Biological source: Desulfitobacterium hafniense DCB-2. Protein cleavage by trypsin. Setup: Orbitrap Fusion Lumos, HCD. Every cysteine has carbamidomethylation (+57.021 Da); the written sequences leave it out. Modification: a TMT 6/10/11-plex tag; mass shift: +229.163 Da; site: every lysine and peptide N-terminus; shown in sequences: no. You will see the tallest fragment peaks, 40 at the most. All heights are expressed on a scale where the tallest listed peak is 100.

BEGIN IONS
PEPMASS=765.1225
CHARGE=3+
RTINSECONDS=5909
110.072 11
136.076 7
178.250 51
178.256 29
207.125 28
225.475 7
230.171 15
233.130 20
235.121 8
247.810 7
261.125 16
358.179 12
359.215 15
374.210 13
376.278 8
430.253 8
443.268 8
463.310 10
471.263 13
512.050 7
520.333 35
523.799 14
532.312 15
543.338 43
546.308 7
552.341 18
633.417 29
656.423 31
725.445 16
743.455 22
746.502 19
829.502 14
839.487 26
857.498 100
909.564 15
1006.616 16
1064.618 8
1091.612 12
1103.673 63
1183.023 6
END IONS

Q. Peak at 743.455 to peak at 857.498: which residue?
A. Gap 114.043: asparagine (N), residue mass 114.043.

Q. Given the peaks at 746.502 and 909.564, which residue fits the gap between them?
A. A difference of 163.062 is observed; it matches tyrosine (Y), residue mass 163.063.

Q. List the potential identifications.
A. EALLSNPHVPPYLLGSK (very strong, 99%)

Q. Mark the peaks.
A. 376.28: y1 +K, 463.31: y2 +S, 520.33: y3 +G, 633.42: y4 +L, 746.50: y5 +L, 909.56: y6 +Y, 1006.62: y7 +P, 1103.67: y8 +P, 552.34: y8++, 359.22: b1 +E, 430.25: b2 +A, 543.34: b3 +L, 656.42: b4 +L, 743.46: b5 +S, 857.50: b6 +N, 1091.61: b8 +PH, 546.31: b8++, 725.45: b5-H2O, 839.49: b6-H2O, 829.50: a6, 207.13: int(PH-CO), 233.13: int(PY-CO), 235.12: int(PH), 261.13: int(PY), 358.18: int(PPY), 374.21: int(PYL), 471.26: int(PPYL), 110.07: imm H, 136.08: imm Y, 230.17: intact tag

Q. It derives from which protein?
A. Tetratricopeptide TPR_2 repeat protein (Dhaf_3919, B8FSE6), residues 432 to 448.

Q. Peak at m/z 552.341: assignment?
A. m/z 552.341 corresponds to y8++, i.e. the last 8 residues (PPYLLGSK), charge 2+.

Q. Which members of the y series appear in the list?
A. y1, y2, y3, y4, y5, y6, y7 and y8.